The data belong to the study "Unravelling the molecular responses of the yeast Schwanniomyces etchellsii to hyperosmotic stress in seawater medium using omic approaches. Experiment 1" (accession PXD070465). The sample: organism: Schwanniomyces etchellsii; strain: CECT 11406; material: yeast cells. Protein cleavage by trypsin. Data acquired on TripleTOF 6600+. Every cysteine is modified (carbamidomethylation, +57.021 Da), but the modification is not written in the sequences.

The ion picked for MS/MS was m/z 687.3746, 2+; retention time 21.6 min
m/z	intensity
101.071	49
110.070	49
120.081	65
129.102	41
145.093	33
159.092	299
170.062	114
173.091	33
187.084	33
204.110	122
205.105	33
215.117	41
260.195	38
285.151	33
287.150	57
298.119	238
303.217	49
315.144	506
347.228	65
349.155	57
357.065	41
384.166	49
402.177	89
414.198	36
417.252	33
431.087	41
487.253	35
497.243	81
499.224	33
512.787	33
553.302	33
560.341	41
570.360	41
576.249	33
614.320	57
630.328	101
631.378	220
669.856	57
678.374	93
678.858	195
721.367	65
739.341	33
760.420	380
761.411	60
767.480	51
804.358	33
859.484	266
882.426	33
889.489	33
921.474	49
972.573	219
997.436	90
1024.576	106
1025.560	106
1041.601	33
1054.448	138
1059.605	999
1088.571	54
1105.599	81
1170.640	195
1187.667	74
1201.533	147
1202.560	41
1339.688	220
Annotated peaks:
| m/z | ion |
|---|---|
| 347.228 | y3 |
| 560.341 | y5 |
| 631.378 | y6 |
| 760.420 | y7 |
| 859.484 | y8 |
| 972.573 | y9 |
| 1059.605 | y10 |
| 1187.667 | y11 |
| 315.144 | b2 |
| 402.177 | b3 |
| 129.102 | y1-H2O |
| 1041.601 | y10-H2O |
| 1170.640 | y11-NH3 |
| 298.119 | b2-NH3 |
| 384.166 | b3-H2O |
| 287.150 | a2 |
| 678.374 | prec-H2O++ |
| 678.858 | prec-NH3++ |
| 414.198 | int(VEAN) |
| 101.071 | imm Q |
| 159.092 | imm W |
Matches:
1) WQSLVEANVTVK - 99%
Calculated mass: 1372.7351 Da
Intensity explained: 61%
Cleavages seen: 8 of 11
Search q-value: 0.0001